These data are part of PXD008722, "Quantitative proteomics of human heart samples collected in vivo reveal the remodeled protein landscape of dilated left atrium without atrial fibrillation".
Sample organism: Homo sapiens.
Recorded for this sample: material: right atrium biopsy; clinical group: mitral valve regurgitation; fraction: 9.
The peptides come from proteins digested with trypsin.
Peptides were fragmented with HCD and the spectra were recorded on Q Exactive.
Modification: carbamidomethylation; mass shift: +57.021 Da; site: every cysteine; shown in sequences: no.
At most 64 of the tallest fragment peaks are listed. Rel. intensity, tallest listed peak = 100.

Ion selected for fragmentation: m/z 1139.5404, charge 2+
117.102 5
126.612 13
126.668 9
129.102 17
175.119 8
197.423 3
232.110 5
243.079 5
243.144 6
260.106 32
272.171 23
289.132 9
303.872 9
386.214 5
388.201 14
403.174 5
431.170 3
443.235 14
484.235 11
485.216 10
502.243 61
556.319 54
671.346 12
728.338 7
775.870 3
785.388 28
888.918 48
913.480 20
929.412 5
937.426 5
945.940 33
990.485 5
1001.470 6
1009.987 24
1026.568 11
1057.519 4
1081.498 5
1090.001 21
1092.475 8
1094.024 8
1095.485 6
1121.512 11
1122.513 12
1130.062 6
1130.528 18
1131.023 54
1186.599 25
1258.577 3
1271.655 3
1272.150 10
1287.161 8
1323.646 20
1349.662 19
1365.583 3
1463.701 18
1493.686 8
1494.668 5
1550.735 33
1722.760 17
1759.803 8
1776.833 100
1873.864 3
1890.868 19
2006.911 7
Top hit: VCKNPESNYCLKNDLGNPR
ID confidence: 0.99
Calculated monoisotopic mass: 2277.0630 Da
Precursor mass error: +1.4 ppm
Explained intensity: 83%
Backbone bonds with an ion: 17 of 18
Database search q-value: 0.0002
Observed mass: 2277.066 Da
Stretches of unproven order: P5-E6
Explained peaks:
  175.119 y1
  272.171 y2
  386.214 y3
  443.235 y4
  556.319 y5
  671.346 y6
  785.388 y7
  913.480 y8
  1026.568 y9
  1186.599 y10
  1349.662 y11
  1463.701 y12
  1550.735 y13
  775.870 y13^2
  1776.833 y15
  888.918 y15^2
  1890.868 y16
  945.940 y16^2
  1009.987 y17^2
  1090.001 y18^2
  260.106 b2
  388.201 b3
  502.243 b4
  728.338 b6
  929.412 b8
  1092.475 b9
  1365.583 b11
  1493.686 b12
  1722.760 b14
  2006.911 b17
  1759.803 y15-NH3
  937.426 y16-NH3^2
  1001.470 y17-NH3^2
  1081.498 y18-NH3^2
  484.235 b4-H2O
  485.216 b4-NH3
  232.110 a2
  1130.528 p-H2O^2
  1131.023 p-NH3^2
  243.144 KN internal
  289.132 CK internal
  403.174 CKN internal